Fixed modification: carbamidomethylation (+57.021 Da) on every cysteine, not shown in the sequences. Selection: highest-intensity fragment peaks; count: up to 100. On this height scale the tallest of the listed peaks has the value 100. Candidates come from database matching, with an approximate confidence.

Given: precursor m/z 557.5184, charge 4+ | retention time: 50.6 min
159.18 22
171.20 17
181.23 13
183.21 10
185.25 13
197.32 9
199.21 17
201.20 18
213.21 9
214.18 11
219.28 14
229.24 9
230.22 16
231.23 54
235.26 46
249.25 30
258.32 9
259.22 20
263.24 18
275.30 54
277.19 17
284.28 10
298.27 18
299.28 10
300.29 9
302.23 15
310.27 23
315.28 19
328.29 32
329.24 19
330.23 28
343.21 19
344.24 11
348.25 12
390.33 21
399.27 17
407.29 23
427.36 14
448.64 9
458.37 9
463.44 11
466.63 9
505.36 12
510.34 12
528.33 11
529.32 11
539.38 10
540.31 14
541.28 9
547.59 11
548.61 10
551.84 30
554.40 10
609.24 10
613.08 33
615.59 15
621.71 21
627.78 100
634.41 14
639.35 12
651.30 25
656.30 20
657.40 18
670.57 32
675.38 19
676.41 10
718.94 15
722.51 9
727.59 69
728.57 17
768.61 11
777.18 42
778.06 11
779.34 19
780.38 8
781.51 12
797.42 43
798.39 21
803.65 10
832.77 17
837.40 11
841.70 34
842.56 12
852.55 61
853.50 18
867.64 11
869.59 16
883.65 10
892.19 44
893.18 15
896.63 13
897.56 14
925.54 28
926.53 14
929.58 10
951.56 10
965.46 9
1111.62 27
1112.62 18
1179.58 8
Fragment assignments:
  275.30 y2+
  390.33 y3+
  505.36 y4+
  634.41 y5+
  797.42 y6+
  925.54 y7+
  1111.62 y8+
  613.08 y9++
  670.57 y10++
  727.59 y11++
  777.18 y12++
  841.70 y13++
  892.19 y14++
  627.78 y15+++
  277.19 b2+
  348.25 b3+
  675.38 b6+
  259.22 b2-H2O+
  330.23 b3-H2O+
  528.33 b5-H2O+
  249.25 a2+
  159.18 immonium W
  676.41 b6+ iso1
  798.39 y6+ iso1
  926.53 y7+ iso1
  1112.62 y8+ iso1
Proposed peptide: EFAPTEVNDIWKYEDDKK (firm)
Mods: none; Calculated mass: 2226.0481 Da; Precursor error: -1.6 ppm; Cleavages seen: 15 of 17; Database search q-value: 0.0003; Protein: Kelch-like protein 41 (KLHL41, O60662); Residues: 559-576; Observed mass: 2226.044 Da

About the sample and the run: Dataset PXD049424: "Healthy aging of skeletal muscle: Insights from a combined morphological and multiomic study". Sample source (organism): Homo sapiens. The sample: material: skeletal muscle biopsy; clinical group: healthy (no neuromuscular disorder); extract: whole tissue protein lysate, tryptic digest. Protein digestion was performed with trypsin. Mass spectrometer: Orbitrap Fusion Lumos. Fragmentation method: HCD. Fragment m/z values are accurate only to about 0.5.